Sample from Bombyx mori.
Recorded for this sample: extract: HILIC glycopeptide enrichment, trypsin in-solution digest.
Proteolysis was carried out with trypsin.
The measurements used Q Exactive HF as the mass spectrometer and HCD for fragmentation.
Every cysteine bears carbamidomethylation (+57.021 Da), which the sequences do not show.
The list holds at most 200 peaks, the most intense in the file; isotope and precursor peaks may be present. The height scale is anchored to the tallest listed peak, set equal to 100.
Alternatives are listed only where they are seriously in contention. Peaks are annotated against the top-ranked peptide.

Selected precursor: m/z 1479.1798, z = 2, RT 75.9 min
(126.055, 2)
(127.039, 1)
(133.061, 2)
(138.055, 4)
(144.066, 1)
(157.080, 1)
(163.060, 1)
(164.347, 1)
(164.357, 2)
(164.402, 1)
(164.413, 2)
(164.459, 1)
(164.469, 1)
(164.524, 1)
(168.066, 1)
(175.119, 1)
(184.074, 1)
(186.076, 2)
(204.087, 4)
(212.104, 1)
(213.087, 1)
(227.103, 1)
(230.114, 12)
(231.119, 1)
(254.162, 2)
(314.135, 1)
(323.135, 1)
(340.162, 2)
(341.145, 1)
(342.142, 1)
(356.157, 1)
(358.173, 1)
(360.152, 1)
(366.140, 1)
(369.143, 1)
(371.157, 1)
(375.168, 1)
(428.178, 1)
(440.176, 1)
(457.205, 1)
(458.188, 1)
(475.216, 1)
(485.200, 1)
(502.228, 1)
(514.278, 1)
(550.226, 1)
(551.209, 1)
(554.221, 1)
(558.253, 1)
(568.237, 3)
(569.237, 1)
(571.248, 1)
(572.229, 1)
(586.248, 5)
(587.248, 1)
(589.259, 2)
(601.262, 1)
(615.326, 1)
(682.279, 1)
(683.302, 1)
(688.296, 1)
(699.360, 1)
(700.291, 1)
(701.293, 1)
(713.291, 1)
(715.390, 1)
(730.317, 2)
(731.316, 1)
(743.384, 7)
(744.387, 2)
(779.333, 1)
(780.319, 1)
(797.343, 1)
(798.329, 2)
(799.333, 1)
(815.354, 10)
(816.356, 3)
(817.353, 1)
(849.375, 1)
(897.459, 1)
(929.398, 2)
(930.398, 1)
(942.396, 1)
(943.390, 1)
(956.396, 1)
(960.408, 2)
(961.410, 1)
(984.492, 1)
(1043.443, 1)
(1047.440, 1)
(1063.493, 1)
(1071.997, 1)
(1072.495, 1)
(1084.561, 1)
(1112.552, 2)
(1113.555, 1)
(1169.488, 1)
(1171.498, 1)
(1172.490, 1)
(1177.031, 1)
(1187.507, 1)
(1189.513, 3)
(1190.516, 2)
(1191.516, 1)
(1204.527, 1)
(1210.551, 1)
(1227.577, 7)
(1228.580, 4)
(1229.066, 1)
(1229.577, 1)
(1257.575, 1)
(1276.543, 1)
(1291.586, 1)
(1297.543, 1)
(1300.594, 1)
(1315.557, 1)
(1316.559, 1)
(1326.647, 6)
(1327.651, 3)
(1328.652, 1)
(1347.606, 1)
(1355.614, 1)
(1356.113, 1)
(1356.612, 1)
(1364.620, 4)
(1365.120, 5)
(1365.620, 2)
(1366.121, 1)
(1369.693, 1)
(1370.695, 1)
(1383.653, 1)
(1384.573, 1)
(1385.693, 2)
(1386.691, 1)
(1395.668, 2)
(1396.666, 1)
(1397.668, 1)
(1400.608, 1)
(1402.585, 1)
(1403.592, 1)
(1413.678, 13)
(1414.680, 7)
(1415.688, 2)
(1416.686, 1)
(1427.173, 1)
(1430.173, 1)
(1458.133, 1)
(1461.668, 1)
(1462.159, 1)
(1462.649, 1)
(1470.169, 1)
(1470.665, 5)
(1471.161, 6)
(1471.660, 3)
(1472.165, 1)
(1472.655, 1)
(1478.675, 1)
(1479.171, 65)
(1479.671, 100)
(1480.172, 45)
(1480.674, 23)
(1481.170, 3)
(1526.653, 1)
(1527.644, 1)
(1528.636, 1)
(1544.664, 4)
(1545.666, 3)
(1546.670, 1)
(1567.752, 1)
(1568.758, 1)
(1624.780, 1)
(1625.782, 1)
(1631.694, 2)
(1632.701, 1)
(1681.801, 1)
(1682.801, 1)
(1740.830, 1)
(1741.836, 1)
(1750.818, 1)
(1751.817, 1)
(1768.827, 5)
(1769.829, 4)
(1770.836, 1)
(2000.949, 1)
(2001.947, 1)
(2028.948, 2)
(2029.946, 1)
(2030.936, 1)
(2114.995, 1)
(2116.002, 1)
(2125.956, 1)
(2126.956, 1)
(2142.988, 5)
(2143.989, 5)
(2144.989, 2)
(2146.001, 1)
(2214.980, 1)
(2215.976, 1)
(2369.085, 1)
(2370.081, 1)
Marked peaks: y(1) +N = 133.061, y(2) +P = 230.114, y(3) +Q = 358.173, y(5) +GS = 502.228, y(6) +S = 589.259, y(8) +PE = 815.354, y(9) +N = 929.398, y(11) +PY = 1189.513, y(12) +S = 1276.543, y(16) = 1544.664, y(17) +S = 1631.694, b(2) +RP = 254.162, b(4) +PY = 514.278, b(5) +T = 615.326, b(6) +Q = 743.384, b(8) +PG = 897.459, b(9) +S = 984.492, b(10) +Q = 1112.552, b(11) +D = 1227.577, b(12) +V = 1326.647, b(13) +S = 1413.678, b(15) +PG = 1567.752, b(16) +G = 1624.780, b(17) +G = 1681.801, b(18) +S = 1768.827, b(20) +PY = 2028.948, b(21) +N = 2142.988, b(21)(2+) = 1071.997, b(23) +PE = 2369.085, b(26)(2+) +SGS = 1300.594, b(27)(2+) +Q = 1364.620, y(2)-H2O = 212.104, y(2)-NH3 = 213.087, y(3)-H2O = 340.162, y(3)-NH3 = 341.145, y(4)-NH3 = 428.178, y(5)-NH3 = 485.200, y(6)-H2O = 571.248, y(6)-NH3 = 572.229, y(7)-H2O = 700.291, y(8)-H2O = 797.343, y(8)-NH3 = 798.329, y(11)-H2O = 1171.498, y(11)-NH3 = 1172.490, y(13)-H2O = 1315.557, y(16)-H2O = 1526.653, y(16)-NH3 = 1527.644, b(11)-NH3 = 1210.551, b(13)-H2O = 1395.668, b(18)-H2O = 1750.818, b(21)-NH3 = 2125.956, b(21)-NH3(2+) = 1063.493, b(26)-H2O(2+) = 1291.586, b(27)-H2O(2+) = 1355.614, a(6) = 715.390, a(10) = 1084.561, a(13) = 1385.693, a(18) = 1740.830, a(20) = 2000.949, a(21) = 2114.995, precursor-H2O(2+) = 1470.169, precursor-NH3(2+) = 1470.665, precursor(2+) = 1479.171, internal-PE = 227.103, internal-PES = 314.135, internal-PGGGS = 356.157, internal-SGSQ = 360.152, internal-PESG = 371.157, internal-PYN = 375.168, internal-PESGS = 458.188, internal-PESGSQ = 586.248, internal-PYNPE = 601.262, internal-PYNPES = 688.296, y(2) 13C = 231.119, internal-PESGSQ 13C = 587.248, y(7)-H2O 13C = 701.293, b(6) 13C = 744.387, y(8)-NH3 13C = 799.333, y(8) 13C = 816.356, y(8) 13C2 = 817.353, y(9) 13C = 930.398, b(21)(2+) 13C = 1072.495, b(10) 13C = 1113.555, y(11) 13C = 1190.516, y(11) 13C2 = 1191.516, b(11) 13C = 1228.580, b(11) 13C2 = 1229.577, y(13)-H2O 13C = 1316.559, b(12) 13C = 1327.651, b(12) 13C2 = 1328.652, b(27)-H2O(2+) 13C = 1356.113, b(27)-H2O(2+) 13C2 = 1356.612, b(27)(2+) 13C = 1365.120, b(27)(2+) 13C2 = 1365.620, b(27)(2+) 13C3 = 1366.121, a(13) 13C = 1386.691, b(13)-H2O 13C = 1396.666, b(13)-H2O 13C2 = 1397.668, b(13) 13C = 1414.680, b(13) 13C2 = 1415.688, b(13) 13C3 = 1416.686, precursor-NH3(2+) 13C = 1471.161, precursor-NH3(2+) 13C2 = 1471.660, precursor-NH3(2+) 13C3 = 1472.165, precursor(2+) 13C = 1479.671, precursor(2+) 13C2 = 1480.172, precursor(2+) 13C3 = 1480.674, y(16)-NH3 13C = 1528.636, y(16) 13C = 1545.666, y(16) 13C2 = 1546.670, b(15) 13C = 1568.758, b(16) 13C = 1625.782, y(17) 13C = 1632.701, b(17) 13C = 1682.801, a(18) 13C = 1741.836, b(18)-H2O 13C = 1751.817, b(18) 13C = 1769.829, b(18) 13C2 = 1770.836, a(20) 13C = 2001.947, b(20) 13C = 2029.946, b(20) 13C2 = 2030.936, a(21) 13C = 2116.002, b(21)-NH3 13C = 2126.956, b(21) 13C = 2143.989, b(21) 13C2 = 2144.989, b(21) 13C3 = 2146.001, b(23) 13C = 2370.081
Top hit: RPPYTQPGSQDVSPGGGSPYNPESGSQPN 99%
Formula: C125H185N37O47 | Monoisotopic mass: 2956.3224 Da | Error: +7.7 ppm | Neutral mass: 2956.345 Da | Specificity: one end was not made by the enzyme